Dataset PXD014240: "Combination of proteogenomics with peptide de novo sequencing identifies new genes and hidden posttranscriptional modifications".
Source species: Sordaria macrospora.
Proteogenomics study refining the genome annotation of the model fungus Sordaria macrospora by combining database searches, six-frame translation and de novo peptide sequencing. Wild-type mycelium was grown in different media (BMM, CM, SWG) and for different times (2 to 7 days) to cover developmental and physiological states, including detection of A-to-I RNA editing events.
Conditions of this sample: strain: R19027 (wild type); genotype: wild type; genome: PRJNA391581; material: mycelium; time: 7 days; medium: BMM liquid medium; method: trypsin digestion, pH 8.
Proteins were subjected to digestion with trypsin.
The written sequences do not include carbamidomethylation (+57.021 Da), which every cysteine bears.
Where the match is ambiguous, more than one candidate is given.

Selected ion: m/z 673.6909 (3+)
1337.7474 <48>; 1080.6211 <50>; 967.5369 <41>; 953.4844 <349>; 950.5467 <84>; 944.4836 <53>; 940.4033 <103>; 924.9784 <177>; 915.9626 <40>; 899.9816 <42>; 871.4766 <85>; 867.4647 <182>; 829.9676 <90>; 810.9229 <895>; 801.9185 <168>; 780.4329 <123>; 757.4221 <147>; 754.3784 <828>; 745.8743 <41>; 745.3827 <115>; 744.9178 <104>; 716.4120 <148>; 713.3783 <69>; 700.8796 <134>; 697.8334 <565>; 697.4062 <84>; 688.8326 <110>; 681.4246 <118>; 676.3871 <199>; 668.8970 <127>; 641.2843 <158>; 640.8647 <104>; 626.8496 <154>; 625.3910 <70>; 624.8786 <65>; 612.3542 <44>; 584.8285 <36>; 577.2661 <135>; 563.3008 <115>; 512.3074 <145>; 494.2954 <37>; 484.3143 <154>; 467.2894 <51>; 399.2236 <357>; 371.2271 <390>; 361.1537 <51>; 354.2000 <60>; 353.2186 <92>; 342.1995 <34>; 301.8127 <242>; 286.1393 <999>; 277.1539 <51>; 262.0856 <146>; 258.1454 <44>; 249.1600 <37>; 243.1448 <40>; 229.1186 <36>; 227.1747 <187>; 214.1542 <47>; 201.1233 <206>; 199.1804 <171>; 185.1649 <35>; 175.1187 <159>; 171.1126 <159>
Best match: LLDGIQDHYIVAQPGIQ[-17.0265]R, 50%; alternatively LLDGIQDHYIVAQ[-17.0265]PGIQR, 15%; alternatively LLDGIQ[-17.0265]DHYIVAQPGIQR, 10%
The peaks do not settle the modification site.
Precursor neutral mass: 2018.051 Da
Interpreted peaks (best match):
y(1)	175.1187
y(5)(2+)	277.1539
y(13)(2+)	754.3784
y(17)(2+)	953.4844
b(2)	227.1747
b(3)	342.1995
b(4)	399.2236
b(5)	512.3074
b(15)(2+)	810.9229
b(16)(2+)	867.4647
y(13)-H2O(2+)	745.3827
y(13)-NH3(2+)	745.8743
y(17)-H2O(2+)	944.4836
b(5)-H2O	494.2954
b(15)-H2O(2+)	801.9185
a(2)	199.1804
a(4)	371.2271
a(5)	484.3143
internal-LDG	286.1393